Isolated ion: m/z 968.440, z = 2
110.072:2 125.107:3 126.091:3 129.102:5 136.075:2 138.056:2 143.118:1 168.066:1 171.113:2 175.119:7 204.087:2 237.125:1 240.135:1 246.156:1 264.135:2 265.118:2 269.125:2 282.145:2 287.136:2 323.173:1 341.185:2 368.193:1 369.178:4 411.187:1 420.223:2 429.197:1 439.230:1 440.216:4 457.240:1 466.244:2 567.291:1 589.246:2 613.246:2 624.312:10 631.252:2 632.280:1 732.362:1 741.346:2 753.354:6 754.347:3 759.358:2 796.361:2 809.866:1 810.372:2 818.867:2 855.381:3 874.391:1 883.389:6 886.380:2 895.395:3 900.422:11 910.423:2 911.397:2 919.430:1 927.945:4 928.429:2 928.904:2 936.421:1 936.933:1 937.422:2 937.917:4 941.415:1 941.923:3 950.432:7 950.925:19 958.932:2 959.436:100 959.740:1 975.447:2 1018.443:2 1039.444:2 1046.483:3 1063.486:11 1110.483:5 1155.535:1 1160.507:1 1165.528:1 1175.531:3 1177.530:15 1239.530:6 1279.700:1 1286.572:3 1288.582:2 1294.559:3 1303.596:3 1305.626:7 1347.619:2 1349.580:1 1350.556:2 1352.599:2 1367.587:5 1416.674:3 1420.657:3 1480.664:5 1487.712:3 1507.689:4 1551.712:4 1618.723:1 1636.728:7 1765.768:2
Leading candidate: [Acetyl]-KEESDKNYFEGTGYAR
Match confidence: 90%
Close rivals: nothing close
PTMs: acetylation on the N-terminus
Calculated mass: 1934.8646 Da
Explained intensity: 58%
Bonds covered: 14 of 15
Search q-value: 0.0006
Protein: Laminin subunit alpha-3 (LAMA3, Q16787)
Residues: 2595-2610
Identified fragments:
* 136.075 = Y immonium
* 143.118 = a1
* 171.113 = b1
* 175.119 = y1
* 246.156 = y2
* 282.145 = b2-H2O
* 411.187 = b3-H2O
* 429.197 = b3
* 466.244 = y4
* 567.291 = y5
* 613.246 = b5-H2O
* 624.312 = y6
* 631.252 = b5
* 741.346 = b6-H2O
* 753.354 = y7
* 754.347 = y13++
* 759.358 = b6
* 809.866 = y14-H2O++
* 810.372 = y14-H2O++ isotope
* 818.867 = y14++
* 855.381 = b7-H2O
* 874.391 = y15-H2O++
* 883.389 = y15++
* 900.422 = y8
* 959.436 = prec-H2O++
* 1018.443 = b8-H2O
* 1063.486 = y9
* 1160.507 = y10-NH3
* 1165.528 = b9-H2O
* 1177.530 = y10
* 1294.559 = b10-H2O
* 1305.626 = y11
* 1420.657 = y12
* 1507.689 = y13
* 1618.723 = y14-H2O
* 1636.728 = y14
* 1765.768 = y15

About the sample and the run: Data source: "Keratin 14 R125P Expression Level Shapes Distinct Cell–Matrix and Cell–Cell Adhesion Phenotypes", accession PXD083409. Source organism: Homo sapiens. Sample details: material: integrin adhesion complexes from keratinocytes; time: 72 h culture; extract: DTBP-crosslinked integrin adhesion complex isolation, in-gel trypsin digestion. Proteolytic enzyme: trypsin. Analysis was carried out on Q Exactive HF.